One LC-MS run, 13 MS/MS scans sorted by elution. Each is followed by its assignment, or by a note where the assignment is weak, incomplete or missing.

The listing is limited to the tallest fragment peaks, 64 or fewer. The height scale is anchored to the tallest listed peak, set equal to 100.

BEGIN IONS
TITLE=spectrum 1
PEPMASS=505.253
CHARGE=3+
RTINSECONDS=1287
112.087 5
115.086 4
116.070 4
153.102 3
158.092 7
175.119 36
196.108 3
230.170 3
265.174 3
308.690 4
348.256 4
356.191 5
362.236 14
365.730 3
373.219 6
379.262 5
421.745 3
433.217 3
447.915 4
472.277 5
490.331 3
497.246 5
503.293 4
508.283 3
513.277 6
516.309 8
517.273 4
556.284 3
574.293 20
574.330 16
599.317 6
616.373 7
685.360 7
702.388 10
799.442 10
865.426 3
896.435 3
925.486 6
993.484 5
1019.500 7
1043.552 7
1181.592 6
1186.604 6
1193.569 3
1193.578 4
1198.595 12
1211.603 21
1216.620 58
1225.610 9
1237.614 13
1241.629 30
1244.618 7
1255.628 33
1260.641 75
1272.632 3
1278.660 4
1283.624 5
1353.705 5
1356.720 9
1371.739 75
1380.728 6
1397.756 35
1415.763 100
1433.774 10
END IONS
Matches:
- [TMTpro]-GPGTS[Phospho]RGGSPTR (prob. 60%)
- [TMTpro]-GPGT[Phospho]SRGGSPTR (prob. 30%)
Assigned peaks, assuming the first:
* 175.119 = y1
* 574.293 = y6
* 362.236 = b1
* 516.309 = b3
* 158.092 = y1-NH3
* 1043.552 = b9-H3PO4
* 373.219 = y3
* 112.087 = imm. R-NH3
* 356.191 = y3-NH3
* 517.273 = y5
* 556.284 = y6-H2O
* 421.745 = b6-H3PO4^2

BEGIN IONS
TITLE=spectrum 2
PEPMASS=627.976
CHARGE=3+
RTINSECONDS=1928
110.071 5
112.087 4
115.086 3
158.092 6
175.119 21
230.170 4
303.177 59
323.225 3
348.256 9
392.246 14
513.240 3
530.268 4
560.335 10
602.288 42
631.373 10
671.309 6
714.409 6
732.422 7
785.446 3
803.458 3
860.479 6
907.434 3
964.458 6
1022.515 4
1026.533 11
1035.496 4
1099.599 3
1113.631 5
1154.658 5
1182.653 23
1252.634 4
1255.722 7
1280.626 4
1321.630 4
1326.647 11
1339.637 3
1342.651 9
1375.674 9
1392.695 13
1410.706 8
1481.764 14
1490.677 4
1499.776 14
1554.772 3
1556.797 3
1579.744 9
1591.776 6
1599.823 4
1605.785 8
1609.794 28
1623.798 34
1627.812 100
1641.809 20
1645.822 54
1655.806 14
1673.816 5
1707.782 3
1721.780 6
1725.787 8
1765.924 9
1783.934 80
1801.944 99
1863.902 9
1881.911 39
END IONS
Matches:
- [TMTpro]-SPAATAGPRS[Phospho]PSDGAR (prob. 99%)
Assigned peaks:
* 303.177 = y3
* 602.288 = y6
* 1881.911 = prec
* 1182.653 = b10-H3PO4
* 175.119 = y1
* 1481.764 = b13-H3PO4
* 392.246 = b1
* 1392.695 = y15-H3PO4
* 631.373 = b4
* 560.335 = b3
* 1579.744 = b13
* 732.422 = b5
* 671.309 = y7-H3PO4
* 158.092 = y1-NH3
* 714.409 = b5-H2O
* 860.479 = b7
* 1113.631 = b9
* 1280.626 = b10
* 1490.677 = y15
* 112.087 = imm. R-NH3
* 1252.634 = a10
* 785.446 = b6-H2O
* 803.458 = b6

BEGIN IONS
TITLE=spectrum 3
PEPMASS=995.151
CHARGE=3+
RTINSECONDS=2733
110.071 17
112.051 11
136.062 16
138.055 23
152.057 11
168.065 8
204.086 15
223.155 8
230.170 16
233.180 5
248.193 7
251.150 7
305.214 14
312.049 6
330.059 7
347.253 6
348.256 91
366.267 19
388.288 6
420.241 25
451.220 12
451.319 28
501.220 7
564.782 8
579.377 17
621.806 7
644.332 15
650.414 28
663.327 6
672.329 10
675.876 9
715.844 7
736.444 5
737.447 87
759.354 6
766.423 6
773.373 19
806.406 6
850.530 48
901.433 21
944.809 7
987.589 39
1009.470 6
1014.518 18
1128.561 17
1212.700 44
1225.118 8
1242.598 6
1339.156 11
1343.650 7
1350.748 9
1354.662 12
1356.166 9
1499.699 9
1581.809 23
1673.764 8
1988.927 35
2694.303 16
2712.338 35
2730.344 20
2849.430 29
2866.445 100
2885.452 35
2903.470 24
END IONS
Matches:
- [TMTpro]-DSHEQLNNTSSSS[Phospho]PQHLSAQK[TMTpro] (prob. 90%)
- [TMTpro]-DSHEQLNNTSSS[Phospho]SPQHLSAQK[TMTpro] (prob. 5%)
Assigned peaks, assuming the first:
* 737.447 = y4
* 850.530 = y5
* 1212.700 = y8
* 987.589 = y6
* 650.414 = y3
* 451.319 = y1
* 420.241 = b1
* 901.433 = b5
* 773.373 = b4
* 1014.518 = b6
* 579.377 = y2
* 1128.561 = b7
* 110.071 = imm. H
* 644.332 = b3
* 305.214 = cleaved tag
* 451.220 = b5^2
* 672.329 = b9^2
* 1499.699 = b11-H2O
* 564.782 = b7^2
* 1673.764 = b13-H3PO4
* 223.155 = HL-CO internal
* 715.844 = b10^2
* 1343.650 = b9
* 251.150 = HL internal
* 621.806 = b8^2
* 1242.598 = b8
* 759.354 = b11^2
* 663.327 = b9-H2O^2

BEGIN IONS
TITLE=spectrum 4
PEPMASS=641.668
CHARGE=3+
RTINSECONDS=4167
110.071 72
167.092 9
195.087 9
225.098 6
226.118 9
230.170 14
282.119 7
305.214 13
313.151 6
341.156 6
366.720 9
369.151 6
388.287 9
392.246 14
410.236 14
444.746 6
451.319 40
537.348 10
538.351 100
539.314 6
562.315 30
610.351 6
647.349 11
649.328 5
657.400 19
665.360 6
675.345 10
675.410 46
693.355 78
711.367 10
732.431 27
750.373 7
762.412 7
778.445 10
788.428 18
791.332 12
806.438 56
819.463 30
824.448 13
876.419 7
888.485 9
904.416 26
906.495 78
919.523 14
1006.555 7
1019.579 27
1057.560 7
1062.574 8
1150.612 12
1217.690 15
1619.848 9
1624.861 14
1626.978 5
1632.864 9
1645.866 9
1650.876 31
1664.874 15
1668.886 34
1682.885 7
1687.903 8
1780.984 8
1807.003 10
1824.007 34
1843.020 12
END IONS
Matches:
- [TMTpro]-STS[Phospho]MLISSGHSK[TMTpro] (prob. 65%)
- [TMTpro]-ST[Phospho]SMLISSGHSK[TMTpro] (prob. 30%)
Assigned peaks, assuming the first:
* 538.351 = y2
* 693.355 = b4-H3PO4
* 906.495 = y6
* 110.071 = imm. H
* 806.438 = b5-H3PO4
* 675.410 = y3
* 451.319 = y1
* 562.315 = b3-H3PO4
* 819.463 = y5
* 1019.579 = y7
* 732.431 = y4
* 904.416 = b5
* 657.400 = y3-H2O
* 919.523 = b6-H3PO4
* 392.246 = b1
* 410.236 = y5^2
* 305.214 = cleaved tag
* 791.332 = b4
* 1150.612 = b9-H3PO4
* 888.485 = y6-H2O
* 167.092 = GH-CO internal
* 366.720 = y4^2
* 195.087 = GH internal
* 876.419 = a5
* 1006.555 = b7-H3PO4
* 282.119 = SGH internal
* 369.151 = SSGH internal
* 444.746 = y6-H2O^2
* 225.098 = HS internal

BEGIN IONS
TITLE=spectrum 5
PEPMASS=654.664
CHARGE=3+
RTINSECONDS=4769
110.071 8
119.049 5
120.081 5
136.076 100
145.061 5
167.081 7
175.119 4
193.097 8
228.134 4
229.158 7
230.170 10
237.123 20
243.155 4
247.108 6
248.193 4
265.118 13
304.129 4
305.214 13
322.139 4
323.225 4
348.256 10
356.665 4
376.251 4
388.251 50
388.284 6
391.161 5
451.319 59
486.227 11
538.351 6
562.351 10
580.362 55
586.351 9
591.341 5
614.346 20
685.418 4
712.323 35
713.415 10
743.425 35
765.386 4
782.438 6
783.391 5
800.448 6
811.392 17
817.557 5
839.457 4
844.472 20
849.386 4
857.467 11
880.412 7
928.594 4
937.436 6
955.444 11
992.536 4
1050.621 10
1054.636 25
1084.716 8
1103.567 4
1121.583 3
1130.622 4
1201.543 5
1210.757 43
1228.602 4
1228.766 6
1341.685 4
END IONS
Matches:
- [TMTpro]-T[Phospho]PEVSGYTYEK[TMTpro] (prob. 99%)
Assigned peaks:
* 136.076 = imm. Y
* 451.319 = y1
* 580.362 = y2
* 712.323 = b3
* 743.425 = y3
* 237.123 = YT-CO internal
* 844.472 = y4
* 614.346 = b3-H3PO4
* 811.392 = b4
* 265.118 = YT internal
* 305.214 = cleaved tag
* 486.227 = b1
* 857.467 = b6-H3PO4
* 955.444 = b6
* 713.415 = b4-H3PO4
* 562.351 = y2-H2O
* 880.412 = b5-H2O
* 937.436 = b6-H2O
* 247.108 = YT-H2O internal
* 800.448 = b5-H3PO4
* 145.061 = SG internal
* 1201.543 = b8-H2O
* 322.139 = GYT internal
* 304.129 = GYT-H2O internal
* 1121.583 = b8-H3PO4

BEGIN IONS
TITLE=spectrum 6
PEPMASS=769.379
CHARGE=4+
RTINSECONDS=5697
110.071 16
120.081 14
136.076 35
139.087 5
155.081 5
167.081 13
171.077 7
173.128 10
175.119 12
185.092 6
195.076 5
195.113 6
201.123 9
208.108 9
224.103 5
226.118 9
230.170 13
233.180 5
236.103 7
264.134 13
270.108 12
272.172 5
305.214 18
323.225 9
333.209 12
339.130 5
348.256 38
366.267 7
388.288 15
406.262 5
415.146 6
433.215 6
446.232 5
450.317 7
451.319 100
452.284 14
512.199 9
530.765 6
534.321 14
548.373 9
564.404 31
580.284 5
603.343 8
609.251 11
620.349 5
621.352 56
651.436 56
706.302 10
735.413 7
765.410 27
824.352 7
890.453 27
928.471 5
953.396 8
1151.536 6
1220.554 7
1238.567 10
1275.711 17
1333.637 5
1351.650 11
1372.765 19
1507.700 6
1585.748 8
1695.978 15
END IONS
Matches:
- [TMTpro]-TQSPGDC[Carbamidomethyl]TSLSS[Phospho]PPPPSDDISLK[TMTpro] (prob. 80%)
- [TMTpro]-TQSPGDC[Carbamidomethyl]TSLS[Phospho]SPPPPSDDISLK[TMTpro] (prob. 15%)
Assigned peaks, assuming the first:
* 451.319 = y1
* 651.436 = y3
* 621.352 = b3
* 564.404 = y2
* 890.453 = b6
* 1372.765 = y10
* 305.214 = cleaved tag
* 1275.711 = y9
* 534.321 = b2
* 167.081 = SP-H2O internal
* 270.108 = PGD internal
* 1351.650 = b10
* 609.251 = PPPSDD internal
* 1238.567 = b9
* 173.128 = SL-CO internal
* 512.199 = PPSDD internal
* 201.123 = SL internal
* 603.343 = b3-H2O
* 735.413 = y11^2
* 1220.554 = b9-H2O
* 185.092 = SP internal
* 415.146 = PSDD internal
* 1507.700 = b12-H3PO4
* 195.113 = PP internal
* 1151.536 = b8
* 155.081 = PG internal
* 406.262 = b1
* 1333.637 = b10-H2O

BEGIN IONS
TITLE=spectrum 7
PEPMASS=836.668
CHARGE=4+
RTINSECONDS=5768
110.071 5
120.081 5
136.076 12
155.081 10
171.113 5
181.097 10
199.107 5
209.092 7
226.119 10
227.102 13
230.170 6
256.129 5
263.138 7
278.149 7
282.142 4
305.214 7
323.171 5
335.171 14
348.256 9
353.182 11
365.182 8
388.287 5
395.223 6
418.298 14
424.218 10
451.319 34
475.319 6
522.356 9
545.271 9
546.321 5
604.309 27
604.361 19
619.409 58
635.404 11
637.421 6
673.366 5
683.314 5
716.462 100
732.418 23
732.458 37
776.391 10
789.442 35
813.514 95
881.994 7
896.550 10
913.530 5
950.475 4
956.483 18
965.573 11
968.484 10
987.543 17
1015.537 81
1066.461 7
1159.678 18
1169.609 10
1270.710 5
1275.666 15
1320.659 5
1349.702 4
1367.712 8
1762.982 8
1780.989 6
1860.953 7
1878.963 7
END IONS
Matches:
- [TMTpro]-LGEQGPEPGPTPPQTPT[Phospho]PPST[Phospho]PPPAK[TMTpro] (prob. 45%)
- [TMTpro]-LGEQGPEPGPTPPQT[Phospho]PTPPST[Phospho]PPPAK[TMTpro] (prob. 40%)
- something unlisted (prob. 15%)
Assigned peaks, assuming the first:
* 716.462 = y4
* 813.514 = y5
* 1015.537 = b7
* 619.409 = y3
* 789.442 = b5
* 451.319 = y1
* 732.418 = b4
* 604.361 = b3
* 987.543 = a7
* 1275.666 = y9
* 418.298 = b1
* 227.102 = PE internal
* 353.182 = PGPT internal
* 896.550 = y6-H3PO4
* 181.097 = PT-H2O internal
* 155.081 = GP internal
* 424.218 = TPPQ internal
* 226.119 = PQ internal
* 1169.609 = b9
* 522.356 = y2
* 1367.712 = b11
* 305.214 = cleaved tag
* 209.092 = PE-H2O internal
* 1878.963 = y15-H3PO4
* 475.319 = b2
* 199.107 = PT internal
* 323.171 = PPQ internal
* 171.113 = PT-CO internal
* 256.129 = GPT internal
* 1349.702 = b11-H2O
* 282.142 = PPS internal

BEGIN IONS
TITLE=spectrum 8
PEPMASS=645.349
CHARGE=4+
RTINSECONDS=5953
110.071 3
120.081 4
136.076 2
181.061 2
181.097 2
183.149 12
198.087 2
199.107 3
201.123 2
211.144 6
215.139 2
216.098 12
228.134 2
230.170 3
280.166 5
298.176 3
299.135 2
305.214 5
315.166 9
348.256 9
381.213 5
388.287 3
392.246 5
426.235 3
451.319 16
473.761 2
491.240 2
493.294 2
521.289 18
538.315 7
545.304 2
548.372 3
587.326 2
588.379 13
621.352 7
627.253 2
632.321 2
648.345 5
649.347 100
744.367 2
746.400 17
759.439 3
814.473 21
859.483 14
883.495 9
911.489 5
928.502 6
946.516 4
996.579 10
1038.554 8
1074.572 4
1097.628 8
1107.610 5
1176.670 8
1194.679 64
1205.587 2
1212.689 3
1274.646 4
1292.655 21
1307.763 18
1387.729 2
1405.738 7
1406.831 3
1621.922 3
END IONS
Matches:
- [TMTpro]-SEQPLSQVLPTLS[Phospho]PEHK[TMTpro] (prob. 99%)
Assigned peaks:
* 649.347 = b3
* 1194.679 = y8-H3PO4
* 814.473 = y4
* 1292.655 = y8
* 521.289 = b2
* 1307.763 = y9-H3PO4
* 746.400 = b4
* 451.319 = y1
* 859.483 = b5
* 588.379 = y2
* 216.098 = SQ internal
* 183.149 = PL-CO internal
* 996.579 = y6-H3PO4
* 315.166 = SQV internal
* 883.495 = y5-H3PO4
* 1097.628 = y7-H3PO4
* 621.352 = a3
* 1405.738 = y9
* 928.502 = b6-H2O
* 211.144 = PL internal
* 392.246 = b1
* 280.166 = PLS-H2O internal
* 305.214 = cleaved tag
* 946.516 = b6
* 1074.572 = b7
* 1274.646 = y8-H2O
* 110.071 = imm. H
* 298.176 = PLS internal
* 1621.922 = y12-H3PO4
* 1406.831 = y10-H3PO4
* 426.235 = QPLS internal
* 199.107 = PT internal
* 493.294 = a2
* 491.240 = y5^2
* 1387.729 = y9-H2O
* 632.321 = b3-NH3
* 228.134 = QV internal
* 198.087 = SQ-H2O internal
* 215.139 = TL internal
* 181.097 = PT-H2O internal
* 201.123 = LS internal

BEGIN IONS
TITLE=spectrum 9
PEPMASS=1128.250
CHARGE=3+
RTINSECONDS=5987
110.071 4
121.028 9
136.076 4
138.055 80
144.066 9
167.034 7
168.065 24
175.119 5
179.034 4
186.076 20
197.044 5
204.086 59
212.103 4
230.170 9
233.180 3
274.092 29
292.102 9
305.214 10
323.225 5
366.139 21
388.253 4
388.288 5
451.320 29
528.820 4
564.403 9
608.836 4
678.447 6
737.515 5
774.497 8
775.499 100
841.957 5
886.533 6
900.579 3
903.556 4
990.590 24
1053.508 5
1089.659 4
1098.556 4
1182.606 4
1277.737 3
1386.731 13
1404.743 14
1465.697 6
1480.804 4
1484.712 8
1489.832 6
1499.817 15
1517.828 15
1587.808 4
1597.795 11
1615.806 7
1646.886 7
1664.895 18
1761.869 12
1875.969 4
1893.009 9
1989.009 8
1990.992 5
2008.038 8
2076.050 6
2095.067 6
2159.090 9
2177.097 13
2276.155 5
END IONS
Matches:
- [TMTpro]-K[TMTpro]YS[Phospho]SC[Carbamidomethyl]STIFLDDSTVSQPNLK[TMTpro] (prob. 55%)
- [TMTpro]-K[TMTpro]YSS[Phospho]C[Carbamidomethyl]STIFLDDSTVSQPNLK[TMTpro] (prob. 40%)
Assigned peaks, assuming the first:
* 775.499 = y4
* 451.320 = y1
* 990.590 = y6
* 1664.895 = b9-H3PO4
* 1517.828 = b8-H3PO4
* 1404.743 = b7-H3PO4
* 1597.795 = b8-H2O
* 305.214 = cleaved tag
* 1893.009 = b11-H3PO4
* 564.403 = y2
* 2008.038 = b12-H3PO4
* 1484.712 = b7-H2O
* 1615.806 = b8
* 678.447 = y3
* 886.533 = y5-NH3
* 2095.067 = b13-H3PO4
* 737.515 = b1
* 1053.508 = b12^2
* 1990.992 = b11
* 1587.808 = a8
* 1875.969 = b10
* 608.836 = b5-H3PO4^2
* 212.103 = PN internal
* 388.253 = y4^2
* 1089.659 = y7
* 903.556 = y5
* 528.820 = b4-H3PO4^2
* 1098.556 = b14-H3PO4^2
* 136.076 = imm. Y
* 1277.737 = y9
* 900.579 = b2

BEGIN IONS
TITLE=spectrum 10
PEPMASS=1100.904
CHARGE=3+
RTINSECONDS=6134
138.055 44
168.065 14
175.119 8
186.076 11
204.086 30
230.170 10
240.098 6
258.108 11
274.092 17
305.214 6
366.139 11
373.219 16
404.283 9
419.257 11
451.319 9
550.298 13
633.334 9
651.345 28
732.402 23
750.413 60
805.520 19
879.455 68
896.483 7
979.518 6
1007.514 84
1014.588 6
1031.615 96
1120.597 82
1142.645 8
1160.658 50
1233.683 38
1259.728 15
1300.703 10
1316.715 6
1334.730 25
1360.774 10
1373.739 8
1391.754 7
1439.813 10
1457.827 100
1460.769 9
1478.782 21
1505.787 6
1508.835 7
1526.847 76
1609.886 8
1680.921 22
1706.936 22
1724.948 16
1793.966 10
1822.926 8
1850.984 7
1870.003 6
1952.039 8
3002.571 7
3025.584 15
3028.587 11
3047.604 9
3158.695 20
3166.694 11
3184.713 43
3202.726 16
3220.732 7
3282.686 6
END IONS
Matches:
- [TMTpro]-NMTVEQLLTGSPTS[Phospho]PTVEPEK[TMTpro]PTR (prob. 98%)
Assigned peaks:
* 1457.827 = y10
* 1031.615 = y6
* 1007.514 = b6
* 1120.597 = b7
* 1526.847 = y11-H3PO4
* 879.455 = b5
* 750.413 = b4
* 1160.658 = y7
* 1233.683 = b8
* 651.345 = b3
* 1334.730 = b9
* 732.402 = b4-H2O
* 1478.782 = b11
* 805.520 = y4
* 373.219 = y3
* 1724.948 = y13-H3PO4
* 1259.728 = y8
* 550.298 = b2
* 258.108 = EQ internal
* 3028.587 = b23-H3PO4
* 419.257 = b1
* 1360.774 = y9
* 1439.813 = y10-H2O
* 633.334 = b3-H2O
* 1460.769 = b11-H2O
* 1142.645 = y7-H2O
* 1373.739 = b10-H2O
* 1822.926 = y13
* 175.119 = y1
* 1391.754 = b10
* 1014.588 = y6-NH3
* 305.214 = cleaved tag
* 240.098 = EQ-H2O internal
* 1316.715 = b9-H2O
* 979.518 = a6

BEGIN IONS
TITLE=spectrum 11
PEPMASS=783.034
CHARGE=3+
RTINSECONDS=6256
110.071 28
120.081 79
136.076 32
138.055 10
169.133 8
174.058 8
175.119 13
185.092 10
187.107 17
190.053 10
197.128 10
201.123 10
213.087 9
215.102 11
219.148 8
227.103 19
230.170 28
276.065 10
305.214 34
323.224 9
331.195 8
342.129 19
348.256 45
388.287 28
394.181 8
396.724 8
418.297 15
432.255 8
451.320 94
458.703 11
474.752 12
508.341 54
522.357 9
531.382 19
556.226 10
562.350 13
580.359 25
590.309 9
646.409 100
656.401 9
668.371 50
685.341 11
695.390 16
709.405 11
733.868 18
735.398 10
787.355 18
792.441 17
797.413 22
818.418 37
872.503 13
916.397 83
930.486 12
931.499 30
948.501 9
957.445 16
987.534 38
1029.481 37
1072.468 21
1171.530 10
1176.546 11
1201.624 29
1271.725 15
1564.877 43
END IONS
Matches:
- [TMTpro]-SS[Phospho]EVEIFVDC[Carbamidomethyl]EC[Carbamidomethyl]GK[TMTpro] (prob. 80%)
- [TMTpro]-S[Phospho]SEVEIFVDC[Carbamidomethyl]EC[Carbamidomethyl]GK[TMTpro] (prob. 20%)
Assigned peaks, assuming the first:
* 451.320 = y1
* 916.397 = b5
* 120.081 = imm. F
* 508.341 = y2
* 668.371 = y3
* 1029.481 = b6
* 818.418 = b5-H3PO4
* 305.214 = cleaved tag
* 931.499 = b6-H3PO4
* 797.413 = y4
* 1072.468 = y6
* 787.355 = b4
* 957.445 = y5
* 1176.546 = b7
* 1171.530 = y7
* 590.309 = b3-H3PO4

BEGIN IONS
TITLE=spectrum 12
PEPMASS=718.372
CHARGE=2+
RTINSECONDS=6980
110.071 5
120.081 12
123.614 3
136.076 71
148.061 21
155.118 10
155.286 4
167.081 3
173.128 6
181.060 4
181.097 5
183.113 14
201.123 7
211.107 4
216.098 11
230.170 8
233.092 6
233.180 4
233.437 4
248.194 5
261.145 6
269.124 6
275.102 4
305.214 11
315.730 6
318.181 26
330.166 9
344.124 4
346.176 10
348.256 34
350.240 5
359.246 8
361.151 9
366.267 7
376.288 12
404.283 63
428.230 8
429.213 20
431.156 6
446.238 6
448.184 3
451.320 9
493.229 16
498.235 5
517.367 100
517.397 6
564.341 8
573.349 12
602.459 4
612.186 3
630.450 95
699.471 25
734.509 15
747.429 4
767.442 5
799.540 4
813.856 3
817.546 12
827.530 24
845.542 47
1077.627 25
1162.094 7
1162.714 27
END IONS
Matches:
- [TMTpro]-VLLSQYS[Phospho]LE (prob. 98%)
Assigned peaks:
* 517.367 = b2
* 630.450 = b3
* 136.076 = imm. Y
* 404.283 = b1
* 845.542 = b5
* 1077.627 = b7-H3PO4
* 699.471 = b4-H2O
* 827.530 = b5-H2O
* 148.061 = y1
* 493.229 = y4-H3PO4
* 183.113 = LS-H2O internal
* 376.288 = a1
* 817.546 = a5
* 216.098 = SQ internal
* 305.214 = cleaved tag
* 330.166 = y3-H3PO4
* 201.123 = LS internal
* 261.145 = y2
* 173.128 = LS-CO internal
* 602.459 = a3

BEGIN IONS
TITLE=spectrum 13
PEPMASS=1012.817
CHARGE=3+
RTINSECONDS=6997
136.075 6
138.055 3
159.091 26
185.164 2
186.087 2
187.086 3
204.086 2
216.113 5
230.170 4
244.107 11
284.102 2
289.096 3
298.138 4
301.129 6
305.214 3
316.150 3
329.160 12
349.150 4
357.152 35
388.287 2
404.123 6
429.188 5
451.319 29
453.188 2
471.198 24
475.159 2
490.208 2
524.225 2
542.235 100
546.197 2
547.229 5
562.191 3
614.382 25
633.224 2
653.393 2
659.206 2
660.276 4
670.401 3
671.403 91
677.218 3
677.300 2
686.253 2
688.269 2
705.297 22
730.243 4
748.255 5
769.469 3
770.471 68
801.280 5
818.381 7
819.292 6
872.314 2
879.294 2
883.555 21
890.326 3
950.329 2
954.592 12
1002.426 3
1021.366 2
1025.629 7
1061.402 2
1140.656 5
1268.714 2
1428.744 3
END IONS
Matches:
- [Acetyl]-AGWNAYIDSLMADGTC[Carbamidomethyl]QDAAIVGYK[TMTpro] (prob. 99%)
Assigned peaks:
* 542.235 = b5
* 671.403 = y3
* 770.471 = y4
* 357.152 = b3
* 451.319 = y1
* 159.091 = imm. W
* 614.382 = y2
* 471.198 = b4
* 705.297 = b6
* 883.555 = y5
* 954.592 = y6
* 329.160 = a3
* 244.107 = GW internal
* 818.381 = b7
* 1025.629 = y7
* 136.075 = imm. Y
* 301.129 = WN internal
* 404.123 = C[Carbamidomethyl]QD internal
* 1140.656 = y8
* 429.188 = GWNA internal
* 216.113 = GW-CO internal
* 349.150 = NAY internal
* 298.138 = IDS-H2O internal
* 289.096 = C[Carbamidomethyl]Q internal
* 1002.426 = b9-H2O
* 316.150 = IDS internal
* 305.214 = cleaved tag
* 1428.744 = y10
* 1268.714 = y9
* 677.300 = a6
* 475.159 = C[Carbamidomethyl]QDA internal
* 524.225 = b5-H2O
* 453.188 = b4-H2O
* 688.269 = b6-NH3
* 186.087 = NA internal
* 653.393 = y3-H2O

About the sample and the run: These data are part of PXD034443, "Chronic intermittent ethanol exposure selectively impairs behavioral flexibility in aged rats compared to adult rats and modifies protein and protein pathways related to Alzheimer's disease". Organism: Rattus norvegicus. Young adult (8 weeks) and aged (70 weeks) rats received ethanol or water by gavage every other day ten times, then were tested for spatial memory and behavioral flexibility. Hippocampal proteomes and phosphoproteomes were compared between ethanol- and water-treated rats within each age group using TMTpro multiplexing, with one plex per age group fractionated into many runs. Sample conditions: material: hippocampus; time: aged (70 weeks old at start); extract: phosphopeptide enrichment; tmt mix: ethanol gavage and water gavage rats; fraction: 5. Proteins were cut into peptides with trypsin. Instrument for these spectra: Q Exactive HF.